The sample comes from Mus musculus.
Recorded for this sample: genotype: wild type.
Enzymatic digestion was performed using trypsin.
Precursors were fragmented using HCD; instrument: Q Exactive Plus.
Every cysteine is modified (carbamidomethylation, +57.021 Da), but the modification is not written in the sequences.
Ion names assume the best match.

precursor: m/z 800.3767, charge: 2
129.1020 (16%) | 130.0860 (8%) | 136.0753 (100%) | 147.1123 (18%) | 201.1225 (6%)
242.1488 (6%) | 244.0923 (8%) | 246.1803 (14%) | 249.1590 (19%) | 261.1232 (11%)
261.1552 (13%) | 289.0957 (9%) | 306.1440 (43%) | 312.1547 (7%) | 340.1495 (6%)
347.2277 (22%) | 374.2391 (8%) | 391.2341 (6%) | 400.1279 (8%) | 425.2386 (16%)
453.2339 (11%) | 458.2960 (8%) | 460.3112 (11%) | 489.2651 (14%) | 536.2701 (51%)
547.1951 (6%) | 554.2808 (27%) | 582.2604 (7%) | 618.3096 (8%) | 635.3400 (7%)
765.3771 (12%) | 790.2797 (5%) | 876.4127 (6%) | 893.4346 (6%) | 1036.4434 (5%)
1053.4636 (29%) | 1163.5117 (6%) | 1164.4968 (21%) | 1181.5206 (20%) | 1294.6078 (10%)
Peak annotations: 129.1020 y1-H2O | 130.0860 y1-NH3 | 136.0753 imm Y | 147.1123 y1 | 242.1488 int(IQ) | 261.1552 y2 | 289.0957 int(QC) | 306.1440 b3 | 374.2391 y3 | 489.2651 y4 | 582.2604 y9-H2O^2+ | 618.3096 y5 | 765.3771 y6 | 876.4127 y7-NH3 | 893.4346 y7 | 1036.4434 y8-NH3 | 1053.4636 y8 | 1163.5117 y9-H2O | 1164.4968 y9-NH3 | 1181.5206 y9 | 1294.6078 y10
Best candidate: AAYIQCQFEDLNK
ID confidence: very strong
Mods: only the fixed ones
Calculated mass: 1598.7399 Da
Share of listed intensity explained: 60%
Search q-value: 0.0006
Protein: Guanine nucleotide-binding protein G(i) subunit alpha-1 (Gnai1, B2RSH2)
Position in protein: 300-312
Observed mass: 1598.739 Da
Cleavage: one end was not made by the enzyme
Order taken from the database: A1-Y3